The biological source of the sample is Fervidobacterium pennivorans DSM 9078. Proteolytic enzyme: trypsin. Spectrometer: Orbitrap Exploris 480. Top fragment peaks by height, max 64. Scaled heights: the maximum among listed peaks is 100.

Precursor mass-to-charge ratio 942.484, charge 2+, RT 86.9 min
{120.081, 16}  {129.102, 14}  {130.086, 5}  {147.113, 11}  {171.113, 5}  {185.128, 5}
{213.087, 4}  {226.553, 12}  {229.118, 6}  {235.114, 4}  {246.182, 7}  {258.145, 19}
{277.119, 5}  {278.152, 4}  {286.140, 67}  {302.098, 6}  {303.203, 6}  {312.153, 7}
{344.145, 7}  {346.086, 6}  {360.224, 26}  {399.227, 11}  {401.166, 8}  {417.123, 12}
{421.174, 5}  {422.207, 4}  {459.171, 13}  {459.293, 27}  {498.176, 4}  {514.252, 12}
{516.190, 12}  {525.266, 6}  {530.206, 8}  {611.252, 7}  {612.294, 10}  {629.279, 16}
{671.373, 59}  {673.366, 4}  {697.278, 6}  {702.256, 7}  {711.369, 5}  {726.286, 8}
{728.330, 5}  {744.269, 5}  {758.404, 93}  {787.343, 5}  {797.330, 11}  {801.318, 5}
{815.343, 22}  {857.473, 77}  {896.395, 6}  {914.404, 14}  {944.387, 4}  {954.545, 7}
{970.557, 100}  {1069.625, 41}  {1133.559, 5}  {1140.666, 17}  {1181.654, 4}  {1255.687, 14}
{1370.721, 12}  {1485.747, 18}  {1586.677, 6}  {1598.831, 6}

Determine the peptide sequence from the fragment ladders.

The uncharged mass of the precursor at m/z 942.484 (2+) is 1882.953 Da.

From a start of water plus a proton (19.018), the y ions read from the C-terminal end:
y1 147.113: +128.095 = K
y2 246.182: +99.069 = V
y3 303.203: +57.021 = G
y4 360.224: +57.021 = G
y5 459.293: +99.069 = V
y7 671.373: +212.080 = a gap that may be D + P (this step gives no order)
y8 758.404: +87.031 = S
y9 857.473: +99.069 = V
y10 970.557: +113.084 = L/I
y11 1069.625: +99.068 = V
y12 1140.666: +71.041 = A
y13 1255.687: +115.021 = D
y14 1370.721: +115.034 = D
y15 1485.747: +115.026 = D
y16 1598.831: +113.084 = L/I
From the final y ion to the whole peptide (MH+): 285.13 = a gap that may be E + R, or V + W (this step gives no order)

Beginning at a proton (1.007), read the b ions from the N-terminus:
b 286.140: +285.133 = a gap that may be E + R, or V + W (this step gives no order)
b 399.227: +113.087 = L/I
b 514.252: +115.025 = D
b 629.279: +115.027 = D
b 815.343: +186.064 = a gap that may be W, or A + D, or E + G (this step gives no order)
b 914.404: +99.061 = V

The steps fix <285.133>LDDDAVLVS<212.080>VGGVK, where a mass stands for residues that they leave open. L = Leu or Ile.

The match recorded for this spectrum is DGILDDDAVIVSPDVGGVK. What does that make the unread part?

DGI accounts for the 285.133 gap (calc. 285.132).
PD accounts for the 212.080 gap (calc. 212.080).
Whole peptide: calculated 1882.952 Da, measured 1882.953.

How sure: 99%
Identified fragments: y1 = 147.113; y2 = 246.182; y3 = 303.203; y4 = 360.224; y5 = 459.293; y7 = 671.373; y8 = 758.404; y9 = 857.473; y10 = 970.557; y11 = 1069.625; y12 = 1140.666; y13 = 1255.687; y14 = 1370.721; y15 = 1485.747; y16 = 1598.831; b3 = 286.140; b4 = 399.227; b5 = 514.252; b6 = 629.279; b8 = 815.343; b9 = 914.404; y1-H2O = 129.102; y1-NH3 = 130.086; b8-H2O = 797.330; b9-H2O = 896.395; a3 = 258.145; a8 = 787.343; int(GI) = 171.113; int(PD) = 213.087; int(LD) = 229.118; int(DDA) = 302.098; int(PDV) = 312.153; int(LDD) = 344.145; int(DDD) = 346.086; int(DDAV) = 401.166; int(DDDA) = 417.123; int(LDDD) = 459.171; int(PDVGGV) = 525.266